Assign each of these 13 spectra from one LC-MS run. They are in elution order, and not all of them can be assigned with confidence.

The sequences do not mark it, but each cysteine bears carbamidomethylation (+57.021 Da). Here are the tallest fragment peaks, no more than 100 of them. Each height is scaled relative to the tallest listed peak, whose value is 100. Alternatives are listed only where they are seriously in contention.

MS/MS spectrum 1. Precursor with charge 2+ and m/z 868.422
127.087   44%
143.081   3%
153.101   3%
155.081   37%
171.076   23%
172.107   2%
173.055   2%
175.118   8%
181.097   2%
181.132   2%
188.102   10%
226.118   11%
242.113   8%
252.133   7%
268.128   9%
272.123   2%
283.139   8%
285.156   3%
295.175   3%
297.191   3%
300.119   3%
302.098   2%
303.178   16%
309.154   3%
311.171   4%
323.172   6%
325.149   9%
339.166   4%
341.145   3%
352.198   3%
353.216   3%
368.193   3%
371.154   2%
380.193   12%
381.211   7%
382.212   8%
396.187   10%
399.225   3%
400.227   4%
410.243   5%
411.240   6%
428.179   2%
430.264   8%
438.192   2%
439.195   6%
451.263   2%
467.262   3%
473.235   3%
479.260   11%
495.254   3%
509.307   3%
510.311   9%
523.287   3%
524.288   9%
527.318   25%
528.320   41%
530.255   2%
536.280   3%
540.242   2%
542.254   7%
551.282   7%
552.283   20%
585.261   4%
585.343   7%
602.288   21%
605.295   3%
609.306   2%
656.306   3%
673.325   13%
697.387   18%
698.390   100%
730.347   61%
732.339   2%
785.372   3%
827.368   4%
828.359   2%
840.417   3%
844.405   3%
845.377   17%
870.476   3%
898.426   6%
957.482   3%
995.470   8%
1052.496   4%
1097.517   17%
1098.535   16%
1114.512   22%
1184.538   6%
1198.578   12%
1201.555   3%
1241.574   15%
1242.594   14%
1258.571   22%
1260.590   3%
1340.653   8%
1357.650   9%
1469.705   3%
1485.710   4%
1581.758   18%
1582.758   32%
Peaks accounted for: 730.347 (y8); 127.087 (a2); 155.081 (b2); 1582.758 (y18 iso1); 602.288 (y6); 552.283 (b7); 1581.758 (y18); 303.178 (y3); 1241.574 (y14); 673.325 (y7); 396.187 (b5); 325.149 (b4); 268.128 (b3); 242.113 (P[Oxidation]GA internal); 175.118 (y1); 1340.653 (y15); 827.368 (y9-NH3); 585.261 (y6-NH3); 339.166 (PP[Oxidation]GA internal); 467.262 (a6); 495.254 (b6); 656.306 (y7-NH3); 368.193 (a5); 285.156 (GAVG internal); 300.119 (P[Oxidation]GE internal); 371.154 (AP[Oxidation]GE internal); 428.179 (P[Oxidation]GEAG internal)
Rank 1: GPP[Oxidation]GAVGSPGVNGAP[Oxidation]GEAGR (prob. 70%); anything else (prob. 30%)

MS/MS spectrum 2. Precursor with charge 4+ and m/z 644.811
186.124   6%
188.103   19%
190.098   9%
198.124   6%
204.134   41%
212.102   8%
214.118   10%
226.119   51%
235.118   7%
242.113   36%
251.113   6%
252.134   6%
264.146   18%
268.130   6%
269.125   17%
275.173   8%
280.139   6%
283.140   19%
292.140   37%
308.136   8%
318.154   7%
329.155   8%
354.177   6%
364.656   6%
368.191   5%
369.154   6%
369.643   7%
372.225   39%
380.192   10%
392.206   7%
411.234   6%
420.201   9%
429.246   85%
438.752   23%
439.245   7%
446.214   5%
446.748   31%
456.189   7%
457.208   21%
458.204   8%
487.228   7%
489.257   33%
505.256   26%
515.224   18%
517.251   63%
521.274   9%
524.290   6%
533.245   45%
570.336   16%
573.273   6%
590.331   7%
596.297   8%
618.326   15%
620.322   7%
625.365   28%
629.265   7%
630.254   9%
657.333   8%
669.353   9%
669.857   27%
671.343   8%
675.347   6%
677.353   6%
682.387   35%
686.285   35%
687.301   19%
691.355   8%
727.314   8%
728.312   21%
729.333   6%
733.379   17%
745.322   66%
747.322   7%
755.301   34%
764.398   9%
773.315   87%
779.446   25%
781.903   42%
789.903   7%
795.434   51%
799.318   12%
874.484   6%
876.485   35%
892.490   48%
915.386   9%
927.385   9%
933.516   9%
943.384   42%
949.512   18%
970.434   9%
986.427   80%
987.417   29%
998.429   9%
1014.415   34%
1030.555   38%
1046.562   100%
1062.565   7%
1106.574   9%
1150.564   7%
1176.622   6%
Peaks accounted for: 1046.562 (y12); 773.315 (b8); 429.246 (y5); 986.427 (a11); 745.322 (a8); 517.251 (PGAPGH internal); 795.434 (y9); 226.119 (GAP internal); 892.490 (y10); 943.384 (b10); 781.903 (y18(2+)); 204.134 (y2); 372.225 (y4); 292.140 (PGH internal); 242.113 (P[Oxidation]GA internal); 682.387 (y8); 686.285 (b7); 755.301 (b8-H2O); 1014.415 (b11); 489.257 (y17(3+)); 446.748 (y10(2+)); 625.365 (y7); 283.140 (GAPG internal); 515.224 (b5); 949.512 (y11); 733.379 (y17(2+)); 380.192 (PGAPG internal); 915.386 (a10); 669.353 (y15(2+)); 521.274 (PP[Oxidation]GPVG internal); 329.155 (b3); 275.173 (y3); 487.228 (a5); 629.265 (b6); 235.118 (HP internal); 268.130 (GPP[Oxidation] internal); 186.124 (y2-H2O); 369.154 (b4-NH3); 252.134 (PGP internal); 446.214 (PGHPG internal)
Rank 1: GDRGENGSP[Oxidation]GAPGAPGHPGPP[Oxidation]GPVGPAGK (prob. 65%); anything else (prob. 35%)

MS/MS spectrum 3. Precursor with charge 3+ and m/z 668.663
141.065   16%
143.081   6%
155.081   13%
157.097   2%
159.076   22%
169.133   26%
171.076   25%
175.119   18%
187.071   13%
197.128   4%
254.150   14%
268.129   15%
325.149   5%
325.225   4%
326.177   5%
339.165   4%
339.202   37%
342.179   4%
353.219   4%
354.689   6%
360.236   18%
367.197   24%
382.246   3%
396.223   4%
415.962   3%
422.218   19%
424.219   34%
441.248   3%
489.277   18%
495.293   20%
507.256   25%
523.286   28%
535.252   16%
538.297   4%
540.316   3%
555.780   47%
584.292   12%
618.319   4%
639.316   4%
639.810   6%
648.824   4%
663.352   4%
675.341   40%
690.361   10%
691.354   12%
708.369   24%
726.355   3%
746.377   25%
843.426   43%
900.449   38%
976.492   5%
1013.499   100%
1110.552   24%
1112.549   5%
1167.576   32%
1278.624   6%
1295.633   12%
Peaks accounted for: 1013.499 (y10); 555.780 (y11(2+)); 843.426 (y8); 675.341 (y6); 900.449 (y9); 424.219 (P[Oxidation]GPVG internal); 1167.576 (y12); 523.286 (P[Oxidation]GPVGV internal); 169.133 (PV-CO internal); 171.076 (P[Oxidation]G internal); 507.256 (y10(2+)); 746.377 (y7); 1110.552 (y11); 367.197 (P[Oxidation]GPV internal); 159.076 (a2); 422.218 (y8(2+)); 489.277 (y4); 360.236 (y3); 175.119 (y1); 535.252 (b6-H2O); 268.129 (P[Oxidation]GP internal); 254.150 (GPV internal); 187.071 (b2); 155.081 (GP internal); 1295.633 (y13); 584.292 (y12(2+)); 639.810 (y13-NH3(2+)); 143.081 (P[Oxidation]G-CO internal); 325.149 (GPP[Oxidation]G internal); 538.297 (PVGVQG internal); 197.128 (PV internal); 618.319 (y5); 639.316 (y13-H2O(2+)); 339.165 (P[Oxidation]GPA internal); 353.219 (PVGV internal); 342.179 (GVQG internal); 157.097 (VG internal)
Rank 1: GEP[Oxidation]GPVGVQGPP[Oxidation]GPAGEEGKR (prob. 70%); anything else (prob. 30%)

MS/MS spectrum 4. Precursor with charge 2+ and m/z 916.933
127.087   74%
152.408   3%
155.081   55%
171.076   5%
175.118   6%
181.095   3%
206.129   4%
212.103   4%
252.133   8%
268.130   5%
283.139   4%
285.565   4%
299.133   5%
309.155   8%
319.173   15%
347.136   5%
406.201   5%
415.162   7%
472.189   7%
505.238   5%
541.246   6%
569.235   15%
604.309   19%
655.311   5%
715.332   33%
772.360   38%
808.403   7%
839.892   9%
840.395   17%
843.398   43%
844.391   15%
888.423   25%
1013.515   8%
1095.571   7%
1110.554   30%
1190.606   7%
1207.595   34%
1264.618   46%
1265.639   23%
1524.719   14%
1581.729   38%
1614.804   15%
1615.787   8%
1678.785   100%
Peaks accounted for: 1678.785 (y18); 127.087 (a2); 155.081 (b2); 1264.618 (y14); 843.398 (y9); 1581.729 (y17); 772.360 (y8); 1207.595 (y13); 715.332 (y7); 1110.554 (y12); 888.423 (y19(2+)); 604.309 (y13(2+)); 840.395 (y18(2+) iso1); 569.235 (b6); 319.173 (y3); 1524.719 (y16); 839.892 (y18(2+)); 1013.515 (y11); 252.133 (b3); 309.155 (b4); 415.162 (PGP[Oxidation]M[Oxidation] internal); 472.189 (PGP[Oxidation]M[Oxidation]G internal); 175.118 (y1); 541.246 (a6); 268.130 (PGP[Oxidation] internal); 171.076 (GP[Oxidation] internal); 505.238 (y5)
Rank 1: GPPGP[Oxidation]M[Oxidation]GPPGLAGPP[Oxidation]GESGR (prob. 60%); GPP[Oxidation]GPM[Oxidation]GPPGLAGPP[Oxidation]GESGR (prob. 10%); anything else (prob. 30%)
Positional isomers that this scan does not fully resolve.

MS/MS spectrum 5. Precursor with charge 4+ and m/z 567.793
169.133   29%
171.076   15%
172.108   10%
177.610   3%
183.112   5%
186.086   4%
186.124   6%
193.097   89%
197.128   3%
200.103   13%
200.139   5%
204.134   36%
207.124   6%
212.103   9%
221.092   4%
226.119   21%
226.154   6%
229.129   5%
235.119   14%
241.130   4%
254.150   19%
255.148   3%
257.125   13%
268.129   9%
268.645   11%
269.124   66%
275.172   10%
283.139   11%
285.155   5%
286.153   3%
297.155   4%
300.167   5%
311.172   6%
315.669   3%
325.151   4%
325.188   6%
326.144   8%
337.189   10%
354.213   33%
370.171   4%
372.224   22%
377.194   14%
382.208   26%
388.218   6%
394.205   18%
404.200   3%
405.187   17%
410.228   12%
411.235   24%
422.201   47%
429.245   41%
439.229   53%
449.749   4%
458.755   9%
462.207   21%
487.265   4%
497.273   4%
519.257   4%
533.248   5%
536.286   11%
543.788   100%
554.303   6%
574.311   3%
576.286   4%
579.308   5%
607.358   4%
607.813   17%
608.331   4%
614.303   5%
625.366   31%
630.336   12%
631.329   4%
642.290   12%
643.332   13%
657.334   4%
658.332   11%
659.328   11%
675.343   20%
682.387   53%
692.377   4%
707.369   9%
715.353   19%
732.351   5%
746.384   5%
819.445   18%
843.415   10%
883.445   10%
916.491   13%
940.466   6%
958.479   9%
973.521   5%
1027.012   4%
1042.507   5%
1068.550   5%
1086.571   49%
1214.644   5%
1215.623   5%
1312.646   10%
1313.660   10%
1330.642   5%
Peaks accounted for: 543.788 (y12(2+)); 193.097 (a2); 269.124 (PGN internal); 439.229 (PGNIG internal); 682.387 (y8); 1086.571 (y12); 429.245 (y5); 204.134 (y2); 354.213 (y4-H2O); 625.366 (y7); 169.133 (PV-CO internal); 382.208 (PGNI internal); 372.224 (y4); 462.207 (P[Oxidation]GPHG internal); 226.119 (GPA internal); 254.150 (GPV internal); 819.445 (y9); 607.813 (y14(2+)); 405.187 (P[Oxidation]GPH internal); 171.076 (P[Oxidation]G internal); 235.119 (PH internal); 200.103 (GAA internal); 643.332 (y15(2+)); 257.125 (GAAG internal); 916.491 (y10); 410.228 (y9(2+)); 642.290 (b7-NH3); 283.139 (GPAG internal); 536.286 (PGNIGP internal); 275.172 (y3); 458.755 (y10(2+)); 268.129 (P[Oxidation]GP internal); 707.369 (y17(2+)); 207.124 (PH-CO internal); 311.172 (GPVG internal); 325.188 (PVGA internal); 940.466 (b22-NH3(2+)); 186.124 (y2-H2O); 973.521 (y11); 579.308 (y13(2+)); 285.155 (GNI internal); 487.265 (y11(2+)); 221.092 (b2); 197.128 (PV internal)
Rank 1: GYPGNIGPVGAAGAP[Oxidation]GPHGPVGPAGK (prob. 90%)

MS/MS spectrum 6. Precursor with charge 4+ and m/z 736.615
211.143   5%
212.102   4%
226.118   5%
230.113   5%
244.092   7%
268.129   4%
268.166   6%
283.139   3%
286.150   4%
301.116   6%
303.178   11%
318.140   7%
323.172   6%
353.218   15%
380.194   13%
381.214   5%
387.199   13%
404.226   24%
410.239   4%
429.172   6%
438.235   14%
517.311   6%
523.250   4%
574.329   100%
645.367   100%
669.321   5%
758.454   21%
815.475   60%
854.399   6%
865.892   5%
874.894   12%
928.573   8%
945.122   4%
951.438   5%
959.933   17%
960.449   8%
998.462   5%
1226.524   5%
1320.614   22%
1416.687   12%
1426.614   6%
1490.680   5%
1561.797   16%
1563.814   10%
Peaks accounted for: none
Rank 1: no confident match

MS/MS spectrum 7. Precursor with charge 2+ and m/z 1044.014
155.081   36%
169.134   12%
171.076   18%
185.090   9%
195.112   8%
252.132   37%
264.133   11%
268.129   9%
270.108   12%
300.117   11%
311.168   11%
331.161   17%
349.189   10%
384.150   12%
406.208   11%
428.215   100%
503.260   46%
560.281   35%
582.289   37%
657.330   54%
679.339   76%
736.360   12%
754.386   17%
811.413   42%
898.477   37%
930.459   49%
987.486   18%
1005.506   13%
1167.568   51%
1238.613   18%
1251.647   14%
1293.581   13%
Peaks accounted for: 428.215 (y5); 679.339 (y8); 930.459 (y11); 503.260 (PPGPPG internal); 582.289 (y7); 252.132 (GPP internal); 987.486 (y12); 1238.613 (y15); 331.161 (y4); 384.150 (b5-H2O); 736.360 (y9); 406.208 (PGPPG internal); 311.168 (GPVG internal); 349.189 (PPGP internal)
Rank 1: TGDAGPVGPPGPPGPPGPPGPPSAG (prob. 90%)

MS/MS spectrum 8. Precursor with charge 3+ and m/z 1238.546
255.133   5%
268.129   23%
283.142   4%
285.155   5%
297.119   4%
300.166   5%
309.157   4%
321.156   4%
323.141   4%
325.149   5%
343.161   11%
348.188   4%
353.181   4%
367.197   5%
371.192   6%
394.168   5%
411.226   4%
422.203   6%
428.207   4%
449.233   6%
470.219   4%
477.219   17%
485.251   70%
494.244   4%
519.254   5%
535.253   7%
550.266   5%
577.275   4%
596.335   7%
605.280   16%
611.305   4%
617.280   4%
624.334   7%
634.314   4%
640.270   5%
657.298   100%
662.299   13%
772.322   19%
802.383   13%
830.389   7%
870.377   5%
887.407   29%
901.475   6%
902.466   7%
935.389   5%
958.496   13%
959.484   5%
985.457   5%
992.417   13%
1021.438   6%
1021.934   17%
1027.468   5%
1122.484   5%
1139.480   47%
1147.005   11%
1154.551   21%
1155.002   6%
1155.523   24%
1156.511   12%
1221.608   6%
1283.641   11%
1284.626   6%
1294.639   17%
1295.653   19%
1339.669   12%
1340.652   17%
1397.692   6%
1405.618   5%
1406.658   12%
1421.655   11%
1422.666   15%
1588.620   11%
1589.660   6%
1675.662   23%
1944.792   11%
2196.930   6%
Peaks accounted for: 657.298 (y5); 485.251 (y3); 1139.480 (y9); 887.407 (b10); 268.129 (GPP[Oxidation] internal); 1675.662 (y15); 1154.551 (b13); 772.322 (y6); 477.219 (b5); 605.280 (b6); 1422.666 (b16 iso1); 992.417 (y8); 662.299 (b7); 1147.005 (y22(2+)); 1421.655 (b16); 1588.620 (y14); 1944.792 (y18); 830.389 (b9); 535.253 (PP[Oxidation]GP[Oxidation]PG internal); 1021.438 (y19(2+)); 422.203 (PGPP[Oxidation]G internal); 325.149 (GPP[Oxidation]G internal); 519.254 (P[Oxidation]PGPPG internal); 1405.618 (y28-NH3(2+)); 640.270 (y5-NH3); 870.377 (b10-NH3); 367.197 (PP[Oxidation]GV internal); 935.389 (y7); 283.142 (b3); 309.157 (GPPG internal); 321.156 (y2-NH3); 323.141 (b4-NH3)
Rank 1: GPQGHQGPAGPP[Oxidation]GP[Oxidation]PGPPGPP[Oxidation]GVSGGGYDFGYDGDFYR (prob. 15%); GPQGHQGPAGP[Oxidation]PGPP[Oxidation]GPPGPP[Oxidation]GVSGGGYDFGYDGDFYR (prob. 15%); anything else (prob. 70%)
Positional isomers that this scan does not fully resolve.

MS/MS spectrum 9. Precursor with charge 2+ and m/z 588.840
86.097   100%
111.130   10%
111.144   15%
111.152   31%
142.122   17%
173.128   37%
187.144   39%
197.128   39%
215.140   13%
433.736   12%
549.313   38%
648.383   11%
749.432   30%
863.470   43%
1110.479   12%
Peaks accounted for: 86.097 (imm(L/I)); 863.470 (y7); 187.144 (a2); 197.128 (b2-H2O); 549.313 (y4); 749.432 (y6); 215.140 (b2); 648.383 (y5)
Rank 1: ITVNTVINFR (prob. 99%)

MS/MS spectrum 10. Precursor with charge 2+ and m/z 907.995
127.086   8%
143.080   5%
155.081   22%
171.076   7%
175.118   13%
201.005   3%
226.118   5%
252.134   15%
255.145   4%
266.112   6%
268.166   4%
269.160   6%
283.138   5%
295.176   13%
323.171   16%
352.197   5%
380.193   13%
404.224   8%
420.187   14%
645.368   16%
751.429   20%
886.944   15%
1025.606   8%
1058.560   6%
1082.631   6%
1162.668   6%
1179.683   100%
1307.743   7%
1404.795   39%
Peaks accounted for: 1179.683 (y13); 1404.795 (y16); 155.081 (GP internal); 751.429 (y17(2+)); 323.171 (PPGA internal); 645.368 (y7); 252.134 (GPP internal); 175.118 (y1); 380.193 (QGPP internal); 1025.606 (y11); 404.224 (y4); 127.086 (GP-CO internal); 1307.743 (y15); 1082.631 (y12); 1162.668 (y13-NH3); 226.118 (PGA internal); 283.138 (QGP internal); 268.166 (GPL internal)
Rank 1: GAQGPPGAPGPLGIAGITGAR (prob. 90%)

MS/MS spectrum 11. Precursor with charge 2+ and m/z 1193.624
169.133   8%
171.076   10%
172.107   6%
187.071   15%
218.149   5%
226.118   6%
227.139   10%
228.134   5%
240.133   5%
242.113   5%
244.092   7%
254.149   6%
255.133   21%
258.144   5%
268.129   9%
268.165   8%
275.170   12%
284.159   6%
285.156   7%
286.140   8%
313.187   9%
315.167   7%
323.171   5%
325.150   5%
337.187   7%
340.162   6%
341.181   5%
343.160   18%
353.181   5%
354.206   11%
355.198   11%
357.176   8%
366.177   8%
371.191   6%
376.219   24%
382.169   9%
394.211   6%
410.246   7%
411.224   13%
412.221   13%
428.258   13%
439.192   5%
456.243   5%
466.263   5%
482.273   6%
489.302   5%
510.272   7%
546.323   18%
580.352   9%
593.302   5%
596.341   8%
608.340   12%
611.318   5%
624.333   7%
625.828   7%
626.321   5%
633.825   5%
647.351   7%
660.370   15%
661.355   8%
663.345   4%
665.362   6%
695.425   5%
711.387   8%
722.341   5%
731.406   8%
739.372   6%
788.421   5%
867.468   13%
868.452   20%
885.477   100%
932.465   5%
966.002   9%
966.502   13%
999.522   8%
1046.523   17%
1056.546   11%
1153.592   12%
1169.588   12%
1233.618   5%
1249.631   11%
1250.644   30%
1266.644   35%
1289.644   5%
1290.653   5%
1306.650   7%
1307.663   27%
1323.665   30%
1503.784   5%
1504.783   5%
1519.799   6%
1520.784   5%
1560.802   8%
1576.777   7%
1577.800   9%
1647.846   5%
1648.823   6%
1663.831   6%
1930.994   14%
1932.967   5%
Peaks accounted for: none
Rank 1: unidentified

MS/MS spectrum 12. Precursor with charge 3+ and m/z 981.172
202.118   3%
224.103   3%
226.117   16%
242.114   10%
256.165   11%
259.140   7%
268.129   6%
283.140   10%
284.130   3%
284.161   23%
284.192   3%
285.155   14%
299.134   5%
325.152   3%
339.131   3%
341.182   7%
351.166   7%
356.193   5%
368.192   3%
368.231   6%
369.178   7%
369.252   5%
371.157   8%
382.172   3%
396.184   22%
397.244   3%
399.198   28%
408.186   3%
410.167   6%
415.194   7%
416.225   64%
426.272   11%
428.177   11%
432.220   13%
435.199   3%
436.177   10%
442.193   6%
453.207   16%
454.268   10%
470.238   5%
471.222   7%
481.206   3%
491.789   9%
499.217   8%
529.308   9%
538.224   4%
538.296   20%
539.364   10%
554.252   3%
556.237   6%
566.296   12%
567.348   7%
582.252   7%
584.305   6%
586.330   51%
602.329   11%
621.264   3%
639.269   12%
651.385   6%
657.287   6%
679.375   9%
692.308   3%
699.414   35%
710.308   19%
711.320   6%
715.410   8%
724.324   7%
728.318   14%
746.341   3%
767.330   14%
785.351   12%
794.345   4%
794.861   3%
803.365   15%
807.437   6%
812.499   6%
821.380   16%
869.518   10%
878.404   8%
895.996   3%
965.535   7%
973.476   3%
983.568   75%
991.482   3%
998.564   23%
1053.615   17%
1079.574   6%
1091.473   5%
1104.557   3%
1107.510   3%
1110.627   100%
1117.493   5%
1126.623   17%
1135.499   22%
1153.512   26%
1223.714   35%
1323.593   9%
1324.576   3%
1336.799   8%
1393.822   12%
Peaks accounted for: 1110.627 (y12); 416.225 (y4); 586.330 (y6); 1223.714 (y13); 699.414 (y7); 399.198 (y4-NH3); 1153.512 (b14); 284.161 (P[Oxidation]GI internal); 1135.499 (b14-H2O); 710.308 (b9-H2O); 1053.615 (y11); 226.117 (PQ internal); 453.207 (P[Oxidation]GPQG internal); 728.318 (b9); 767.330 (b10-H2O); 285.155 (y6-NH3(2+)); 566.296 (P[Oxidation]GPQGL internal); 639.269 (b8-H2O); 1393.822 (y15); 785.351 (b10); 428.177 (b5); 283.140 (GPQ internal); 242.114 (b3); 869.518 (y9); 454.268 (P[Oxidation]GILG internal); 491.789 (y10(2+)); 529.308 (y5); 1323.593 (b16); 1336.799 (y14); 499.217 (b6); 371.157 (PSGE internal); 369.178 (PP[Oxidation]GT internal); 567.348 (P[Oxidation]GILGL internal); 471.222 (a6); 965.535 (y10-NH3); 410.167 (b5-H2O); 657.287 (b8); 268.129 (GPP[Oxidation] internal); 442.193 (PSGEA internal); 556.237 (b7); 812.499 (y8); 299.134 (b4); 538.224 (b7-H2O); 325.152 (GPP[Oxidation]G internal); 397.244 (P[Oxidation]GIL internal); 481.206 (b6-H2O); 224.103 (b3-H2O)
Rank 1: GPSGEAGTAGPP[Oxidation]GTP[Oxidation]GPQGLLGAP[Oxidation]GILGLPGSR (prob. 70%); anything else (prob. 30%)

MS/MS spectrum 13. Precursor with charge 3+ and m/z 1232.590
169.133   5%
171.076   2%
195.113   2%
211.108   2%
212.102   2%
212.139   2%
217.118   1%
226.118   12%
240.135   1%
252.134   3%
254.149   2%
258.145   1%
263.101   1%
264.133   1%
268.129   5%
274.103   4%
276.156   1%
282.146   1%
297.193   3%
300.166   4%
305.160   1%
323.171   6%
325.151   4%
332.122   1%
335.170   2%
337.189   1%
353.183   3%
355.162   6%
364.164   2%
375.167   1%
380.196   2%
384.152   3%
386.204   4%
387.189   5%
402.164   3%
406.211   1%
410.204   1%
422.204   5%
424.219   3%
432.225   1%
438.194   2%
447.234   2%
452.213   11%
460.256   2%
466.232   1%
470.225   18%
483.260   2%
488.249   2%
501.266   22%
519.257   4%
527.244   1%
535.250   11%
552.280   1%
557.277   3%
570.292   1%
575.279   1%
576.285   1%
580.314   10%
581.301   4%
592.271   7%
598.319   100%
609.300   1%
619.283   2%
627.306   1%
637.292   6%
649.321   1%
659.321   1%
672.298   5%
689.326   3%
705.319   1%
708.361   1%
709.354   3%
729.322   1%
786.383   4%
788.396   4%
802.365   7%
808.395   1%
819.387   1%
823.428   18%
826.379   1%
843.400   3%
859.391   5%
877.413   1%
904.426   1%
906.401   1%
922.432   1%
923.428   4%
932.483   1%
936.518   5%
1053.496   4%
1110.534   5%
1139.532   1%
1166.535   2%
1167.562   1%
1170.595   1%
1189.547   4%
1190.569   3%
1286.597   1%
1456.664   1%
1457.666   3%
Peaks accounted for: 598.319 (y5); 501.266 (y4); 823.428 (y7); 226.118 (PQ internal); 535.250 (PP[Oxidation]GP[Oxidation]PG internal); 452.213 (PPQE internal); 580.314 (y5-H2O); 323.171 (PQP internal); 355.162 (PQE internal); 637.292 (b8-H2O); 422.204 (PGPP[Oxidation]G internal); 387.189 (y3-NH3); 268.129 (GPP[Oxidation] internal); 936.518 (y8); 581.301 (y5-NH3); 274.103 (b3); 519.257 (PGPP[Oxidation]GP internal); 325.151 (GPP[Oxidation]G internal); 1189.547 (b14); 386.204 (y3-H2O); 384.152 (b5-H2O); 353.183 (PPSA internal); 252.134 (PGP internal); 709.354 (y6-NH3); 402.164 (b5); 460.256 (y8-NH3(2+)); 254.149 (GPV internal); 195.113 (PP internal); 211.108 (PP[Oxidation] internal); 171.076 (P[Oxidation]G internal); 483.260 (y4-H2O); 410.204 (PPSAG internal); 708.361 (y6-H2O); 258.145 (y2-H2O); 282.146 (PPS internal); 276.156 (y2); 1170.595 (y10); 904.426 (b11-H2O); 1286.597 (b15); 922.432 (b11); 1456.664 (b17); 264.133 (PPS-H2O internal); 263.101 (FD internal)
Rank 1: TGDAGPVGPP[Oxidation]GP[Oxidation]PGPP[Oxidation]GPPGPPSAGFDFSFLPQPPQEK (prob. 35%); anything else (prob. 65%)

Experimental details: The biological source of the sample is Homo sapiens. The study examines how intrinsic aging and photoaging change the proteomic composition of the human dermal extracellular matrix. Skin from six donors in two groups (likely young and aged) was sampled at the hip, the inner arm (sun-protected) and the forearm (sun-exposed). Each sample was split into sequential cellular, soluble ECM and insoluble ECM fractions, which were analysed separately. Conditions of this sample: material: skin, forearm (sun-exposed); extract: insoluble ECM fraction (CNBr digest). Digestion: trypsin. Instrument | LTQ Orbitrap Velos.